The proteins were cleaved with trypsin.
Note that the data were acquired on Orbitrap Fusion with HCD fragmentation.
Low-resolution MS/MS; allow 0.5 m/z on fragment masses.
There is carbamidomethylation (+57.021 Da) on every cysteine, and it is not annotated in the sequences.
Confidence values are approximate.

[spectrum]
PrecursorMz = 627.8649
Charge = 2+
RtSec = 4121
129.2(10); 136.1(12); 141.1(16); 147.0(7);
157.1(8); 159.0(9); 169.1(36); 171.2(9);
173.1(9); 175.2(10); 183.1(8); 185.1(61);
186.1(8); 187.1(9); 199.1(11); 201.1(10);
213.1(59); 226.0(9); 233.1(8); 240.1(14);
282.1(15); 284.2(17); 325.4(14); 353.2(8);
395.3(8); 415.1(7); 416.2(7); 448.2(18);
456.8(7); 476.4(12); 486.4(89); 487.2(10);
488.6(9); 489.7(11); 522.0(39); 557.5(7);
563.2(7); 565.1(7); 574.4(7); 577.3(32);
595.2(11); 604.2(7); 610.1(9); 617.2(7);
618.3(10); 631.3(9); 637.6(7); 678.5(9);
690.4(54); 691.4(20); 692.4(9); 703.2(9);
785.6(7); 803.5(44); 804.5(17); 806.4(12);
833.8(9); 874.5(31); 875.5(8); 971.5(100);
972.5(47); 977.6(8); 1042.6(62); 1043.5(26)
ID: LVAPAILELCR
Certainty: very strong
Mods: only the fixed ones; Elemental formula: C56H99N15O15S; Calculated monoisotopic mass: 1253.7166 Da; Mass error: -1.1 ppm; Observed mass: 1253.715 Da
Peak annotations: 175.2 y1 +R | 448.2 y3 +LC | 577.3 y4 +E | 690.4 y5 +L | 803.5 y6 +I | 874.5 y7 +A | 971.5 y8 +P | 486.4 y8++ | 1042.6 y9 +A | 522.0 y9++ | 213.1 b2 +LV | 284.2 b3 +A | 678.5 b7 | 157.1 y1-H2O | 785.6 y6-H2O | 185.1 a2 | 353.2 a4 | 691.4 y5 isotope | 804.5 y6 isotope | 875.5 y7 isotope | 972.5 y8 isotope | 1043.5 y9 isotope